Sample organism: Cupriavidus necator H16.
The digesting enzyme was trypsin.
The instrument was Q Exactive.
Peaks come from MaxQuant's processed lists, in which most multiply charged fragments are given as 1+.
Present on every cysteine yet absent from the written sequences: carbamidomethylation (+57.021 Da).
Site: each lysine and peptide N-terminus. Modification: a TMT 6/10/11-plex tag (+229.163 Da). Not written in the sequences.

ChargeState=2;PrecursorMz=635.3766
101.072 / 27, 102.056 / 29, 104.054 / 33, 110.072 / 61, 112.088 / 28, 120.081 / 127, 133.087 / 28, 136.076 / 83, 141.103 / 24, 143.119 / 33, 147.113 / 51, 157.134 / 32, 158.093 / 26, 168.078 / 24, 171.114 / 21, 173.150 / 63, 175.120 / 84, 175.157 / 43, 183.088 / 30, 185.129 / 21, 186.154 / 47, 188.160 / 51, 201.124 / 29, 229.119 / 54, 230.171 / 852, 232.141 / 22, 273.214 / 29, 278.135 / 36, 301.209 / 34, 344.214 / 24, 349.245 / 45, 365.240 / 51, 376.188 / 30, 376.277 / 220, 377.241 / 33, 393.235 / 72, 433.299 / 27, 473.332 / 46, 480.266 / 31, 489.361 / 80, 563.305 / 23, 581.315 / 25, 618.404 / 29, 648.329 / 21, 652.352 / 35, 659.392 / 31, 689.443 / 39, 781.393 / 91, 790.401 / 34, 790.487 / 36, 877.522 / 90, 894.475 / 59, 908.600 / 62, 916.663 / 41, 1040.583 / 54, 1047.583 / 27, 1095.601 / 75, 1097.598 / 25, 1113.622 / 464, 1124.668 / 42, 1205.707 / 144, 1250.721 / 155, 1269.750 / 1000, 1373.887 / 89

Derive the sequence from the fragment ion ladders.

The precursor, m/z 635.3766 with charge state 2+, has neutral mass 1268.739 Da.

From the C-terminus, the y series, with water plus one proton (19.018) as its origin:
y1 376.277: +357.259 = K(+229.16)
y2 489.361: +113.084 = L/I
y3 618.404: +129.043 = E
y4 689.443: +71.039 = A
y5 790.487: +101.044 = T
y6 877.522: +87.035 = S
Remainder from the last y ion to MH+: 392.22 = Y with the terminal +229.16

Series: b; read from: N-terminus; start: a proton (1.007):
b1 393.235: +392.228 = Y with the terminal +229.16
b2 480.266: +87.031 = S
b3 581.315: +101.049 = T
b4 652.352: +71.037 = A
b5 781.393: +129.041 = E
b6 894.475: +113.082 = L/I
Subtracting water and the last b ion from MH+: 357.26 = K(+229.16)

We match the spectrum to YSTAELK, calculated mass 1268.738 Da. The mass differences alone cannot distinguish L from I.

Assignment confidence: very strong, 99%
Explained peaks:
* 376.277 = y1
* 489.361 = y2
* 618.404 = y3
* 689.443 = y4
* 790.487 = y5
* 877.522 = y6
* 393.235 = b1
* 480.266 = b2
* 581.315 = b3
* 652.352 = b4
* 781.393 = b5
* 894.475 = b6
* 563.305 = b3-H2O
* 365.240 = a1
* 1269.750 = p
* 102.056 = imm E
* 136.076 = imm Y
* 230.171 = cleaved tag